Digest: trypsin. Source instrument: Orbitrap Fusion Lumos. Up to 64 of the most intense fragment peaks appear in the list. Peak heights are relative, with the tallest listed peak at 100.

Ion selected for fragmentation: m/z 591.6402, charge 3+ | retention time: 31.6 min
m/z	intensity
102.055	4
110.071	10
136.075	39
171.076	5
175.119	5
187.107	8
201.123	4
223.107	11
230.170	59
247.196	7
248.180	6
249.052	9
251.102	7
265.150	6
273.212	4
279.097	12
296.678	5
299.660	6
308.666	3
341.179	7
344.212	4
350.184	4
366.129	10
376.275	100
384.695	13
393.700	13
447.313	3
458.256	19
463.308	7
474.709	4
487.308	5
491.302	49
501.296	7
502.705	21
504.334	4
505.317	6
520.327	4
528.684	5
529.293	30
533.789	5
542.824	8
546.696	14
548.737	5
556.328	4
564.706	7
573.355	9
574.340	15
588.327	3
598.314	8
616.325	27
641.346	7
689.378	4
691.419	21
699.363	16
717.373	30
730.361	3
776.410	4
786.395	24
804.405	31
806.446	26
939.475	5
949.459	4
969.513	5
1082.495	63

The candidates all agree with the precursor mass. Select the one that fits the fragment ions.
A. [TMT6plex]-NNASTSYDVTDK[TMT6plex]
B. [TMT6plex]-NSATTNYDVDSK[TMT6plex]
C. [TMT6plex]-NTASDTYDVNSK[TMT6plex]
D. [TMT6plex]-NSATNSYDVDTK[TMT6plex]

Candidate A: [TMT6plex]-NNASTSYDVTDK[TMT6plex]. Compare the matched b and y ions: 13 for A, 3 for B, 3 for C and 9 for D.

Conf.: near certain
Identified fragments: 136.075 imm(Y) | 201.123 internal VT | 223.107 internal SY-CO | 230.170 tag ion | 251.102 internal SY | 279.097 internal YD | 296.678 y3^2 | 344.212 b1 | 366.129 internal SYD | 376.275 y1 | 458.256 b2 | 491.302 y2 | 501.296 a3 | 529.293 b3 | 574.340 y3-H2O | 588.327 a4 | 598.314 b4-H2O | 616.325 b4 | 689.378 a5 | 691.419 y4 | 699.363 b5-H2O | 717.373 b5 | 776.410 a6 | 786.395 b6-H2O | 804.405 b6 | 806.446 y5 | 949.459 b7-H2O | 969.513 y6 | 1082.495 b8